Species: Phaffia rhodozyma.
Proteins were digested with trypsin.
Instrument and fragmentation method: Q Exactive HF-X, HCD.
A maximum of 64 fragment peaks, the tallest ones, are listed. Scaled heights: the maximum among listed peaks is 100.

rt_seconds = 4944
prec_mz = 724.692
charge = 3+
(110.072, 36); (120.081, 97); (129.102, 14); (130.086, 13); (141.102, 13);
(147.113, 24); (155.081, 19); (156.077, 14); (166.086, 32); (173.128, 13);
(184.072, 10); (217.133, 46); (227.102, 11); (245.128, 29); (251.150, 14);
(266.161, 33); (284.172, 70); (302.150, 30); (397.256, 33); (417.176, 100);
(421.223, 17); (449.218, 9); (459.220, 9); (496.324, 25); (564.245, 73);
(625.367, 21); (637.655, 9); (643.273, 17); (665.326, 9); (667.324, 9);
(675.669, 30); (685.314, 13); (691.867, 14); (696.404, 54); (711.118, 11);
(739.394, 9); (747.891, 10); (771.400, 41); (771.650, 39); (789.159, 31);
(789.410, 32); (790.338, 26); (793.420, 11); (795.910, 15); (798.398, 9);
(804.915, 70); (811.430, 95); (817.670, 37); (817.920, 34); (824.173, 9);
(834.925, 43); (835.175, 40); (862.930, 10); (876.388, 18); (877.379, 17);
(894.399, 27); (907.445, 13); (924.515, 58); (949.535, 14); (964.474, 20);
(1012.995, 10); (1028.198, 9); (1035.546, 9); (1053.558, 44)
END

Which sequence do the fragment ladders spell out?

The neutral mass is 2171.054 Da for the 3+ precursor at m/z 724.692.

y-ion ladder, read starting at the C-terminus, from H2O plus a proton (19.018):
y1 147.113: +128.095 = K
y2 284.172: +137.059 = H
y3 397.256: +113.084 = L/I
y4 496.324: +99.068 = V
y5 625.367: +129.043 = E
y6 696.404: +71.037 = A
y7 811.430: +115.026 = D
y8 924.515: +113.085 = L/I
y9 1053.558: +129.043 = E
MH+ exceeds the last y ion by 1118.50, corresponding to residues left unassigned

b-ion series, N-terminus onward, starting at 1.007 (a proton):
b2 245.128: +244.121 = tentatively F + P, or L/I + M, order unknown
b3 302.150: +57.022 = G
b4 449.218: +147.068 = F
b5 564.245: +115.027 = D
b7 790.338: +226.093 = tentatively E + P, order unknown
b8 877.379: +87.041 = S

Between the cleavages of b 877.379 and y 1053.558, by the precursor mass: 242.13 = tentatively E + L/I, or K + N, order unknown

Sequence with mass gaps: <244.121>GFD<226.093>S<242.13>ELDAEVLHK. Read L as L or I.

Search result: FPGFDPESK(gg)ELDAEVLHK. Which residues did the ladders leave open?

244.121: FP, 244.121 by calculation
226.093: PE, 226.095 by calculation
242.13: K(gg), 242.138 by calculation
The whole peptide comes to 2171.053 Da, against 2171.054 measured.

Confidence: 99%
Marked peaks:
m/z 417.18: PGFD internal
m/z 120.08: Imm-F
m/z 811.43: y(7)
m/z 564.25: b(5)
m/z 284.17: y(2)
m/z 804.92: y(13)++
m/z 924.52: y(8)
m/z 696.40: y(6)
m/z 217.13: a(2)
m/z 1053.56: y(9)
m/z 110.07: Imm-H
m/z 397.26: y(3)
m/z 266.16: y(2)-H2O
m/z 675.67: y(17)+++
m/z 302.15: b(3)
m/z 245.13: b(2)
m/z 790.34: b(7)
m/z 496.32: y(4)
m/z 147.11: y(1)
m/z 625.37: y(5)
m/z 964.47: y(16)++
m/z 155.08: PG internal
m/z 421.22: a(4)
m/z 643.27: PGFDPE internal
m/z 877.38: b(8)
m/z 795.91: y(13)-H2O++
m/z 129.10: y(1)-H2O
m/z 691.87: y(11)++
m/z 251.15: LH internal
m/z 130.09: y(1)-NH3
m/z 685.31: PESK(gg)E internal
m/z 227.10: PE internal
m/z 793.42: y(7)-H2O
m/z 1013.00: y(17)++
m/z 1035.55: y(9)-H2O
m/z 449.22: b(4)
m/z 798.40: PESK(gg)EL internal
m/z 459.22: ESK(gg) internal